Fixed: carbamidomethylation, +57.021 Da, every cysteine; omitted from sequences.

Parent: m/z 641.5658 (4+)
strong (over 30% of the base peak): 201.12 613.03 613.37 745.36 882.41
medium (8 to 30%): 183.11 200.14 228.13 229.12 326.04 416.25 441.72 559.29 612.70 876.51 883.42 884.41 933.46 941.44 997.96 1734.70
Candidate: LDINLLDNVVNCLYHGEGAQQR with a sodium ion in place of a proton (+21.982 Da); the site is not settled (weak, 40%)
Neutral mass: 2562.234 Da
Labelled peaks: [(745.36, "y7"), (201.12, "a2"), (882.41, "y8"), (559.29, "y5"), (997.96, "y17++"), (933.46, "b8"), (941.44, "y16++"), (228.13, "int IN"), (200.14, "int IN-CO"), (441.72, "y8++"), (229.12, "b2")]

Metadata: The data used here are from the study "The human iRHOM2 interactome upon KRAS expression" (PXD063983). The specimen is from Homo sapiens. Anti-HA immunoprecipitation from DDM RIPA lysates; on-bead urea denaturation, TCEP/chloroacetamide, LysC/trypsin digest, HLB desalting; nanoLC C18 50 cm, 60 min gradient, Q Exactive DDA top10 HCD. Conditions of this sample: material: cells (anti-HA immunoprecipitate); genotype: HA-iRhom2 wild type; treatment: KRAS G12V expression; medium: DMEM high glucose with 10% FBS; extract: anti-HA pull-down, on-bead tryptic digest. The peptides come from proteins digested with trypsin. The measurements used Q Exactive as the mass spectrometer and HCD for fragmentation.